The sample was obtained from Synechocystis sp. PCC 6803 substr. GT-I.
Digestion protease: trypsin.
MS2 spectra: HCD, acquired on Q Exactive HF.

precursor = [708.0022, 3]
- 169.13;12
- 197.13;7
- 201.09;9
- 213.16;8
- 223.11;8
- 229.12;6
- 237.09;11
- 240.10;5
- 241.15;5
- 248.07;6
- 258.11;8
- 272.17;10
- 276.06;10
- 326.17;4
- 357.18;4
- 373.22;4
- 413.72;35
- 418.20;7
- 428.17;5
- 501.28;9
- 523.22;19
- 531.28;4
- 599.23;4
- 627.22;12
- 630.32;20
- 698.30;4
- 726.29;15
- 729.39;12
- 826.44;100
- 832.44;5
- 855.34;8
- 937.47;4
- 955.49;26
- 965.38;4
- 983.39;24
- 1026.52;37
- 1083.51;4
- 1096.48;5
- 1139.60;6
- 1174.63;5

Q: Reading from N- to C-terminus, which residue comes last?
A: Arginine, symbol R.

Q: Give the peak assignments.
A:
m/z 272.17: y2
m/z 373.22: y3
m/z 501.28: y4
m/z 630.32: y5
m/z 729.39: y6
m/z 826.44: y7
m/z 413.72: y7^2
m/z 955.49: y8
m/z 1026.52: y9
m/z 1139.60: y10
m/z 276.06: b2
m/z 627.22: b5
m/z 726.29: b6
m/z 855.34: b7
m/z 983.39: b8
m/z 1096.48: b9
m/z 937.47: y8-18
m/z 965.38: b8-18
m/z 248.07: a2
m/z 599.23: a5
m/z 698.30: a6
m/z 169.13: internal PV-28
m/z 197.13: internal PV
m/z 201.09: internal AE
m/z 229.12: internal VE
m/z 240.10: internal EQ-18
m/z 258.11: internal EQ
m/z 326.17: internal EPV
m/z 357.18: internal VEQ

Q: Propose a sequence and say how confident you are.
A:
1. N(+0.98)C(+57.02)FGFVEQIAEPVEQTPR, 99%